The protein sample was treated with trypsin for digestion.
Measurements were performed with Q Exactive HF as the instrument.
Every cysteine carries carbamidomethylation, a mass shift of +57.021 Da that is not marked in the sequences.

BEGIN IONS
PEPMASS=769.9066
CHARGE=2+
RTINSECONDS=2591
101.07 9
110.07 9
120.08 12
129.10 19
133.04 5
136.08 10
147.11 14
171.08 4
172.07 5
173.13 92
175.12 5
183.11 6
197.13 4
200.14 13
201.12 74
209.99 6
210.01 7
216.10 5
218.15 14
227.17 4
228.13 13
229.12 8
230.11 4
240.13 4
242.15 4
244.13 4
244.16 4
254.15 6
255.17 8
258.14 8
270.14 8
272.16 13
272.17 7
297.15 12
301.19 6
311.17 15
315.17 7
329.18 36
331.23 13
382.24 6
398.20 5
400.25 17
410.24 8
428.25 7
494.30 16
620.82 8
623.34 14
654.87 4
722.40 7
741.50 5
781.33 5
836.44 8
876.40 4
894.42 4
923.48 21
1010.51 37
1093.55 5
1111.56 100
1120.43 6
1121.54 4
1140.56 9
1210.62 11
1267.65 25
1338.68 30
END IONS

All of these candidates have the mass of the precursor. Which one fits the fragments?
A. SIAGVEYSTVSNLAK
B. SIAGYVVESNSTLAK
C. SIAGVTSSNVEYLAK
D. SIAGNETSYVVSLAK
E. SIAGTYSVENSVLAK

The answer is C.

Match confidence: very strong, 99%
Fragment ions:
y10 1111.56
a2 173.13
b2 201.12
y9 1010.51
b4 329.18
y13 1338.68
y12 1267.65
y8 923.48
y1-H2O 129.10
a5 400.25
y4 494.30
b4-H2O 311.17
y5 623.34
y2 218.15
y1 147.11
y2-H2O 200.14
b3 272.16
y3 331.23
internal-AGV 228.13
y11 1210.62
imm(Y) 136.08
internal-GVT 258.14
b5-H2O 410.24
internal-VE 229.12
y7 836.44
b5 428.25
y6 722.40
b2-H2O 183.11
b3-H2O 254.15
a4 301.19
y10-H2O 1093.55
a3 244.16
internal-GVT-H2O 240.13
internal-IAG 242.15